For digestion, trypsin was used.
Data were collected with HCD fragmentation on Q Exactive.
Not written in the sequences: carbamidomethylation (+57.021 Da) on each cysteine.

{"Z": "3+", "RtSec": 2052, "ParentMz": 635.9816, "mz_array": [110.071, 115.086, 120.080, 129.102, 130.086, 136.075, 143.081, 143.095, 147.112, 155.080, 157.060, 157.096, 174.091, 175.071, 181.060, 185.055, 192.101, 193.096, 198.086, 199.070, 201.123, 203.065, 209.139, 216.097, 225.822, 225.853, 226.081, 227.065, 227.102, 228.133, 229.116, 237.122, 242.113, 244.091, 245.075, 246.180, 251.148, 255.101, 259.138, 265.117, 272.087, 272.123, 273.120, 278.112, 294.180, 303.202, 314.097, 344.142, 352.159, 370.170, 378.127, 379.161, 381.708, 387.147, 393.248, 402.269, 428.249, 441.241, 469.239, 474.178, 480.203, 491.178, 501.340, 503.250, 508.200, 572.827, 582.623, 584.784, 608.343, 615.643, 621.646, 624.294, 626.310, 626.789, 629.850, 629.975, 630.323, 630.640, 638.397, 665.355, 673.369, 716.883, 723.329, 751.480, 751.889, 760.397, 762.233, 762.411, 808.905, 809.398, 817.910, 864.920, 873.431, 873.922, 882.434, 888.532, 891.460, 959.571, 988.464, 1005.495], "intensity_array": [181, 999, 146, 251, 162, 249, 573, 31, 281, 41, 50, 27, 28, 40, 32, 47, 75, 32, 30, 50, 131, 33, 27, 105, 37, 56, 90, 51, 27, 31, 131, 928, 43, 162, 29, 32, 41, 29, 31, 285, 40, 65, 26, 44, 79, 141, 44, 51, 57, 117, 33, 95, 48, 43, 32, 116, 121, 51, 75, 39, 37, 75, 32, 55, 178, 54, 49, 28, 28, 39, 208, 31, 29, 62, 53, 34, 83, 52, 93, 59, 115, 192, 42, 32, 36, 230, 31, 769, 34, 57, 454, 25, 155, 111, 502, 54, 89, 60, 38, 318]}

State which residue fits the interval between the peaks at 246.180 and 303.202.
The difference is 57.022, which corresponds to glycine (G), residue mass 57.021.

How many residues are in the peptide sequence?
The peptide has 18 residues.

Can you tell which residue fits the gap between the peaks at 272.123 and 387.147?
That is a gap of 115.024, so it matches aspartate (D) (residue mass 115.027).

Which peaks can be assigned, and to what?
147.112 y1; 246.180 y2; 303.202 y3; 402.269 y4; 501.340 y5; 638.397 y6; 751.480 y7; 888.532 y8; 959.571 y9; 572.827 y11(2+); 629.850 y12(2+); 673.369 y13(2+); 716.883 y14(2+); 760.397 y15(2+); 817.910 y16(2+); 882.434 y17(2+); 143.081 b1; 272.123 b2; 387.147 b3; 474.178 b4; 129.102 y1-H2O; 130.086 y1-NH3; 751.889 y15-NH3(2+); 808.905 y16-H2O(2+); 809.398 y16-NH3(2+); 873.431 y17-H2O(2+); 873.922 y17-NH3(2+); 115.086 a1; 629.975 precursor-H2O(3+); 157.060 internal SS-H2O; 157.096 internal VG; 175.071 internal SS; 185.055 internal DS-H2O; 203.065 internal DS; 227.065 internal ED-H2O; 245.075 internal ED; 251.148 internal HI; 110.071 imm(H)

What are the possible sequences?
* [+43.0058]-VEDSSSNGQAHIHVVGVK (85%)